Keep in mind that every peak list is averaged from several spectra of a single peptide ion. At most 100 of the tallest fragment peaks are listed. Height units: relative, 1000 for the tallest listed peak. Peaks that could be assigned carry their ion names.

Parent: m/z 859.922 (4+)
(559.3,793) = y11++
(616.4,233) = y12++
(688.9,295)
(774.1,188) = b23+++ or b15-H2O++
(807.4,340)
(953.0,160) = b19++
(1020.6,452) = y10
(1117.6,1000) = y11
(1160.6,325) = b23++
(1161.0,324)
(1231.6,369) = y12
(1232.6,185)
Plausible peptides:
- KPSPFLSPSGDHEANGPGETSLNPPGFVTATAEK (confidence 60%)

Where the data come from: The sample material stems from Rattus norvegicus. Fragmentation mode: CID. The fragment scans are low resolution (about ±0.5 m/z).